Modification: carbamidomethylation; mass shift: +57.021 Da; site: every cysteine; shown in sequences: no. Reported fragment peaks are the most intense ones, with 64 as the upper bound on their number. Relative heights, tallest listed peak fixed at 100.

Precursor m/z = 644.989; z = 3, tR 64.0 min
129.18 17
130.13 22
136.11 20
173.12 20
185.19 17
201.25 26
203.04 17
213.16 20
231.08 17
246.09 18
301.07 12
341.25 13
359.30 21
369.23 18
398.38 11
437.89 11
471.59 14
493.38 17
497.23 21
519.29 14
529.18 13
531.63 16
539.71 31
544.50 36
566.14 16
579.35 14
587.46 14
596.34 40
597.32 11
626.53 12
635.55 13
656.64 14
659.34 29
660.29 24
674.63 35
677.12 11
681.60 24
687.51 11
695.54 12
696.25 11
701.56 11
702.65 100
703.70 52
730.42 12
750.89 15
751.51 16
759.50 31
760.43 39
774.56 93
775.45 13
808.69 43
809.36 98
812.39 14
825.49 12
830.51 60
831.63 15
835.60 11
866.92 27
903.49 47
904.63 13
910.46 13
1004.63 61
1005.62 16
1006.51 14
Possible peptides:
1. VGPDGAVYAVTEDDGQIVK (99%)
Molecular formula: C84H133N21O31 | Explained intensity: 41% | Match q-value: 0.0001 | Observed mass: 1931.945 Da | Stretches of unproven order: V1-D4, G5-A6, G15-Q16, V18-K19
Ion assignments: {"a2 or y1-H2O": 129.18, "y1-NH3": 130.13, "immonium Y": 136.11, "y2": 246.09, "y3-H2O or a4": 341.25, "y3": 359.30, "b4": 369.23, "b6": 497.23, "y5": 544.50, "b7": 596.34, "b7 iso1": 597.32, "y6": 659.34, "b14^2": 695.54, "b8": 759.50, "y7": 774.56, "y7 iso1": 775.45, "b9": 830.51, "b9 iso1": 831.63, "b17-H2O^2": 835.60, "y8": 903.49, "y8 iso1": 904.63, "y9": 1004.63, "y9 iso1": 1005.62}

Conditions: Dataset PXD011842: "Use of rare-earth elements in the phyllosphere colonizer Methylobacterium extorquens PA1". The sample under study is from Methylorubrum extorquens PA1. Digestion enzyme: trypsin. Acquisition details: instrument Orbitrap Fusion, fragmentation HCD. MS2 resolution: low (0.5 m/z tolerance).